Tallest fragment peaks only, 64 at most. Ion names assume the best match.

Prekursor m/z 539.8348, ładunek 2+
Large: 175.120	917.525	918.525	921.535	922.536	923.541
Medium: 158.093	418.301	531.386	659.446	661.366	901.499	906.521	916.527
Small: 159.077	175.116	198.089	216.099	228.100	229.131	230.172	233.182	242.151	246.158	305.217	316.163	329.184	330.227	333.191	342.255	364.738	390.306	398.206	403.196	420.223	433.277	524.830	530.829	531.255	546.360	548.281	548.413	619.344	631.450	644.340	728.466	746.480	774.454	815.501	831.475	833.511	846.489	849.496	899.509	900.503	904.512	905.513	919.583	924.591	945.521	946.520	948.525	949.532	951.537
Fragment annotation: 175.12 = y1, 246.16 = y2, 333.19 = y3, 420.22 = y4, 548.28 = y5, 661.37 = y6, 418.30 = b1, 531.39 = b2, 659.45 = b3, 746.48 = b4, 833.51 = b5, 158.09 = y1-NH3, 229.13 = y2-NH3, 316.16 = y3-NH3, 403.20 = y4-NH3, 531.26 = y5-NH3, 644.34 = y6-NH3, 728.47 = b4-H2O, 815.50 = b5-H2O, 390.31 = a1, 631.45 = a3, 530.83 = precursor-H2O 2+, 329.18 = int LQS, 305.22 = intact tag
Best candidate: [+304.2071]-LLQSSAR
Assignment confidence: 0.99
Calculated monoisotopic mass: 1077.6467 Da | Mass error: +7.7 ppm | Species: Mus musculus | Measured neutral mass: 1077.655 Da

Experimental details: The sample is from Mus musculus. Recorded for this sample: run type: fraction series; material: hippocampus; fraction: 6. The peptides result from digestion with trypsin. The instrument in this experiment was Orbitrap Exploris 480; ions were fragmented by HCD.